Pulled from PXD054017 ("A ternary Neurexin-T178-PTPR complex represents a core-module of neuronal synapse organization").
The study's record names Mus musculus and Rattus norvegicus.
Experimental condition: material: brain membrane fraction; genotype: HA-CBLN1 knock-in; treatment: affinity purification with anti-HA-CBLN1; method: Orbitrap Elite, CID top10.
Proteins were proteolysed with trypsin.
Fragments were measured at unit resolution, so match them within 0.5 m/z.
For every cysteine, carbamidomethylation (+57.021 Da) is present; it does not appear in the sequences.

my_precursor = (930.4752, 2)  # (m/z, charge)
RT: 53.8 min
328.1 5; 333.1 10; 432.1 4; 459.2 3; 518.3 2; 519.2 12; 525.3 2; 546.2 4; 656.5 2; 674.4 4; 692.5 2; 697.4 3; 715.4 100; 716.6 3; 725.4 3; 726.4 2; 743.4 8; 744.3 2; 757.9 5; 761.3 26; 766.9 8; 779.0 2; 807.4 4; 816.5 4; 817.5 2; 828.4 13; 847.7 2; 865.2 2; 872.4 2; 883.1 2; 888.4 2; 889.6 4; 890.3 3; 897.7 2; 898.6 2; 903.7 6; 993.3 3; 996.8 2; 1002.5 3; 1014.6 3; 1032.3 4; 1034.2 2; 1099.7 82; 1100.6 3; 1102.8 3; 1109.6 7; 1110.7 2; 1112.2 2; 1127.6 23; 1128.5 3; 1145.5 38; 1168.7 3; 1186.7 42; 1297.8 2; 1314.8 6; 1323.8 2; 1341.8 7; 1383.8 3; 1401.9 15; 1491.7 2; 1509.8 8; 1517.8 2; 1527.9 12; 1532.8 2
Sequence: DIVMSQSPSSLPVSVGEK (99%)
Modified residues: none
Elemental formula: C79H134N20O29S
Error: +0.7 ppm
Backbone bonds with an ion: 12 of 17
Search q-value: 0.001
Protein: CC49 Fab (Igkv8-30, A2NC20)
Species: Mus musculus
Order not shown by the fragments: D1-I2, P12-V13, G16-K18
Explained peaks: b3 at 328.1; y3 at 333.1; y4 at 432.1; b4 at 459.2; a5 at 518.3; y5 at 519.2; b5 at 546.2; b6-H2O at 656.5; b6 at 674.4; y7-H2O at 697.4; y7 at 715.4; y7 iso1 at 716.6; b7-H2O at 743.4; b7 at 761.3; y15++ at 766.9; y16++ at 816.5; y8 at 828.4; y9-H2O at 897.7; y9-NH3 at 898.6; y10 at 1002.5; b10-H2O at 1014.6; b10 at 1032.3; y11 at 1099.7; y11 iso1 at 1100.6; b11-H2O at 1127.6; b11 at 1145.5; y12-H2O at 1168.7; y12 at 1186.7; y13-NH3 at 1297.8; y13 at 1314.8; b13 at 1341.8; y14-H2O at 1383.8; y14 at 1401.9; b15-H2O at 1509.8; b15 at 1527.9; y15 at 1532.8